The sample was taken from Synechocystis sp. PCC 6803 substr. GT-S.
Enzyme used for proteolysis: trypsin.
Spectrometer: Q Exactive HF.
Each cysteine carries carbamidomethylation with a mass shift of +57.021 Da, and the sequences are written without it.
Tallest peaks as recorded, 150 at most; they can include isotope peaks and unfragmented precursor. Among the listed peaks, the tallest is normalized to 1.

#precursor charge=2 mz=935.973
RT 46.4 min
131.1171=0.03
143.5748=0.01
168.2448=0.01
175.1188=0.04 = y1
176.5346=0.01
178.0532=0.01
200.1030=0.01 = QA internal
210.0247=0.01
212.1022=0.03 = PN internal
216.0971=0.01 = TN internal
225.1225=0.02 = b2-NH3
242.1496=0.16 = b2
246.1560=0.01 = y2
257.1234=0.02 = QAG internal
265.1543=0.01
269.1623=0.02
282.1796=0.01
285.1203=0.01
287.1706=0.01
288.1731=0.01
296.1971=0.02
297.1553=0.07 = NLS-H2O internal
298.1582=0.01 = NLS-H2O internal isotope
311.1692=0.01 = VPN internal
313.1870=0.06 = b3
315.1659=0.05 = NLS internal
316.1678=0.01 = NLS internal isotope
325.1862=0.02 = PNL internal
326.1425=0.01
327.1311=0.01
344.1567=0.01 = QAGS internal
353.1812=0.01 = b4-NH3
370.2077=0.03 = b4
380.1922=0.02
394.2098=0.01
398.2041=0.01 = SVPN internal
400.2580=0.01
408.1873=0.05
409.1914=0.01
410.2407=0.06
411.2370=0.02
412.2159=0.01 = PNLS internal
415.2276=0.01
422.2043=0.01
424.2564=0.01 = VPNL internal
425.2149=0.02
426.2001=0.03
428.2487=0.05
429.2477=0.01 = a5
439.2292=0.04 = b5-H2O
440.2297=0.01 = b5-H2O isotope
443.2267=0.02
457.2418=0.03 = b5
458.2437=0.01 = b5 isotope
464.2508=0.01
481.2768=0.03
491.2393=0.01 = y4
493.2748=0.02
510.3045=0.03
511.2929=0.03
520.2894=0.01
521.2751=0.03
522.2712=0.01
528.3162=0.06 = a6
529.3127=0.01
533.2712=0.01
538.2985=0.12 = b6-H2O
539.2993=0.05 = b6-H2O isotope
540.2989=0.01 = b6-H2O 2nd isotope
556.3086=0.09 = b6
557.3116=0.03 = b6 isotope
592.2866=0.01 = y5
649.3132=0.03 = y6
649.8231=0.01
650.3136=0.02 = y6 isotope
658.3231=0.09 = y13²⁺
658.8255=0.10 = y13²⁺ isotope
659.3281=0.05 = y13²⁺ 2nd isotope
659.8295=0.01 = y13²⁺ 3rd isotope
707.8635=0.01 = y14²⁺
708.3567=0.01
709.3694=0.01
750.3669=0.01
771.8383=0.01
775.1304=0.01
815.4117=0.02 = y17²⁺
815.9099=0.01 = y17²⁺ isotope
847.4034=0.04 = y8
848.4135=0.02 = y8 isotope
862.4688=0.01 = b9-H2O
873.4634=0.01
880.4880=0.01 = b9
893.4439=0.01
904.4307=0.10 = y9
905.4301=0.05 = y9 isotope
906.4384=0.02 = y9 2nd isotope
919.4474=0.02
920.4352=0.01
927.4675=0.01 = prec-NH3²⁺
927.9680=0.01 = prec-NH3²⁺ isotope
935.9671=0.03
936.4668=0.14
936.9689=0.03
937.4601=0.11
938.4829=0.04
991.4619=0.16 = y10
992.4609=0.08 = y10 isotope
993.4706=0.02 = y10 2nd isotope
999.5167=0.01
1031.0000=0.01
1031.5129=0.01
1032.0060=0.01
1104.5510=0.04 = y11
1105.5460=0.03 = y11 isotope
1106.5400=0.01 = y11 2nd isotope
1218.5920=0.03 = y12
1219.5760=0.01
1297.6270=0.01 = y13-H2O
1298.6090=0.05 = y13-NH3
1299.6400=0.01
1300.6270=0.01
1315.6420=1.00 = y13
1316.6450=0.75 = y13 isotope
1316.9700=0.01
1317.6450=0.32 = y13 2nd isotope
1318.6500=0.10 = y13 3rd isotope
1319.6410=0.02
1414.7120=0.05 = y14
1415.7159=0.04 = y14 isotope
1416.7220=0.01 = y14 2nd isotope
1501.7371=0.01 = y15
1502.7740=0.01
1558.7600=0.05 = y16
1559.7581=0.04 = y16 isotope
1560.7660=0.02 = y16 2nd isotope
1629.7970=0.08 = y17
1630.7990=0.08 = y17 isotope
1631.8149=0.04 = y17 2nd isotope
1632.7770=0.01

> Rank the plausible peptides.
  LQAGSVPNLSGPTGTNMAR (99%)